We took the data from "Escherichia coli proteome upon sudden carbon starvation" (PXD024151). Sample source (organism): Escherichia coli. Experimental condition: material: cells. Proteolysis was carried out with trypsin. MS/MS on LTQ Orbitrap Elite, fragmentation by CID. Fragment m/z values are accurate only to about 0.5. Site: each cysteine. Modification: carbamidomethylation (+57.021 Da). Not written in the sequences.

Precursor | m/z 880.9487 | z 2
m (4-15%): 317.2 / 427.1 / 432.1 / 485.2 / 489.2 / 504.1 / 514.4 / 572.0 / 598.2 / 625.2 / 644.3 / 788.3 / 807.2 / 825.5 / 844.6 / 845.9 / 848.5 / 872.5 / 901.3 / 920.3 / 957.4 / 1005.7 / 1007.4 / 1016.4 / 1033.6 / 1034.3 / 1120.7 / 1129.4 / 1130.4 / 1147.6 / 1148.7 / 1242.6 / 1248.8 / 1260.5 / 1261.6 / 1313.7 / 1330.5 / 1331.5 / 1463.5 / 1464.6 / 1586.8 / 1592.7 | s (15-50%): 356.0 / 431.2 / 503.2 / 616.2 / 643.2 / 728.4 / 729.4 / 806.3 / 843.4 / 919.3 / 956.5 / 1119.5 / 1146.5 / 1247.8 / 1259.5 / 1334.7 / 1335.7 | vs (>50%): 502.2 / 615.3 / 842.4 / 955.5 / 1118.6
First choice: APEESEYLNLIANAAR (prob. 0.99)
PTMs: none
Molecular formula: C76H121N21O27
Theoretical neutral mass: 1759.8741 Da
Share of listed intensity explained: 86%
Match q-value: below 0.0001
From protein: Putative Lon protease homolog (ycbZ, P75867)
Protein's organism: Escherichia coli
Neutral mass: 1759.883 Da
Stretches of unproven order: none
Fragment ions: y(5) (502.2); y(6) (615.3); y(8) (842.4); y(10) (1118.6); y(9) (955.5); y(8) iso1 (843.4); y(10) iso1 (1119.5); y(7) (728.4); y(5) iso1 (503.2); y(9) iso1 (956.5); y(4) (431.2); y(6) iso1 (616.2); y(12) (1334.7); b(7) (806.3); b(6) (643.2); y(11) (1247.8); b(11) (1259.5); y(12) iso1 (1335.7); b(10) (1146.5); y(7) iso1 (729.4); b(8) (919.3); b(10)-NH3 (1129.4); y(11) iso1 (1248.8); b(4) (427.1); b(12) (1330.5); b(11) iso1 (1260.5); b(6)-H2O (625.2); y(15)++ (845.9); y(3) (317.2); b(10)-NH3 iso1 (1130.4); b(8) iso1 (920.3); b(7) iso1 (807.2); y(4) iso1 (432.1); b(7)-H2O (788.3); b(10) iso1 (1147.6); b(9)-NH3 (1016.4); b(8)-H2O (901.3); b(12) iso1 (1331.5); y(14) (1592.7); b(12)-NH3 (1313.7); y(8)-NH3 (825.5); y(5)-NH3 (485.2); b(6) iso1 (644.3); b(15) (1586.8); y(6)-NH3 (598.2)